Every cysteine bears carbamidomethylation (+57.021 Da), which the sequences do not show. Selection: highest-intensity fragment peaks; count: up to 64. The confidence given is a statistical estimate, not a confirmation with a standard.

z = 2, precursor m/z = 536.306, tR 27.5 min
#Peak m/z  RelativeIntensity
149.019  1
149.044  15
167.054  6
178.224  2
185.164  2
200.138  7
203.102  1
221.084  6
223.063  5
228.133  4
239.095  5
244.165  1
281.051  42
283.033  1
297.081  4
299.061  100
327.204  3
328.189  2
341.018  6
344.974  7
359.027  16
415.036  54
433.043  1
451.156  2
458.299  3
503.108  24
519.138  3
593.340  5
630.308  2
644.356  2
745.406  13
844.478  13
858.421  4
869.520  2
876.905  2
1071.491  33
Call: NLVTGEPITK (0.90)
Mods: none
Chemical formula: C47H82N12O16
Matched intensity: 11%
Bonds covered: 4 of 9
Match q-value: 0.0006
Observed mass: 1070.597 Da
Residues whose order the peaks leave open: N1-L2, G5-E6, P7-K10
Identified fragments:
a2: 200.14
b2: 228.13
b3: 327.20
y4: 458.30
y6: 644.36
y7: 745.41
y8: 844.48

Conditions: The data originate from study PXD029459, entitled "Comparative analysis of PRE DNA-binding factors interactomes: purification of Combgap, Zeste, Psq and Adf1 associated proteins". This one is from Drosophila melanogaster. Sample conditions: strain: S2 cells; material: nuclear extract; extract: immunoprecipitation eluate. Cleavage enzyme: trypsin. The experiment used Orbitrap Fusion Lumos as its mass spectrometer.